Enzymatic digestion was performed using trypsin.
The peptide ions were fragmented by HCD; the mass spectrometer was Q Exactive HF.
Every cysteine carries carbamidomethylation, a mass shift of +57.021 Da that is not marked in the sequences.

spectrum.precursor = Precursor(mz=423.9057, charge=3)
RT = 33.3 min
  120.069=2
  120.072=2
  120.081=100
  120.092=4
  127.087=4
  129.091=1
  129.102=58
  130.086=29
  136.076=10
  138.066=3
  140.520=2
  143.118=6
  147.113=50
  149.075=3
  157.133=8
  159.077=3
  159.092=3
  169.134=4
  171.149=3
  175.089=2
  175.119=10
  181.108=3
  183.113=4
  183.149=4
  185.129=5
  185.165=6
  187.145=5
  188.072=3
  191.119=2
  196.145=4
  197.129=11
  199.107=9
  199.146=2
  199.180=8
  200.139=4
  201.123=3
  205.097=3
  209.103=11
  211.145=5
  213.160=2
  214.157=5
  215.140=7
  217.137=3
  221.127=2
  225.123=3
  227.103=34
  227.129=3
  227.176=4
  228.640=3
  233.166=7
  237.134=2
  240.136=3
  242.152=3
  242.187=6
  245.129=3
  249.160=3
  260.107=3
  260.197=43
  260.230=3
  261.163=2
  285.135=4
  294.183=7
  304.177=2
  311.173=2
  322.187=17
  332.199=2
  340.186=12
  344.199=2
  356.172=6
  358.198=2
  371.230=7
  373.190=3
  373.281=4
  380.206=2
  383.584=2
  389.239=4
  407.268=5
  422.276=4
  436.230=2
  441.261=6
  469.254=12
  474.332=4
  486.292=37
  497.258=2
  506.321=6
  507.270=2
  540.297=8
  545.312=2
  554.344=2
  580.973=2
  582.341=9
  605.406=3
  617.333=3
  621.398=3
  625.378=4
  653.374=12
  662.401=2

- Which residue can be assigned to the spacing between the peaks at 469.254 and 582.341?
  The peaks are 113.087 apart, matching leucine or isoleucine (L/I) with residue mass 113.084.

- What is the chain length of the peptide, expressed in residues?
  Its length is 11 residues.

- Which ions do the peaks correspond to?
  120.08 imm F
129.10 y1-H2O
130.09 y1-NH3
147.11 y1
157.13 a2
181.11 int AH-CO
185.13 b2
199.11 int PE-CO
209.10 int AH
227.10 int PE
242.19 y2-H2O
260.20 y2
285.14 int HF
304.18 b3-H2O
322.19 b3
332.20 int FLA
340.19 int PEL
356.17 int AHF
371.23 y3-H2O
389.24 y3
441.26 a4
469.25 b4
486.29 y4
554.34 a5
582.34 b5
617.33 y5
625.38 a6
653.37 b6

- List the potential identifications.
  LAHFLAMPELK
Confidence: 99%
Other candidates: -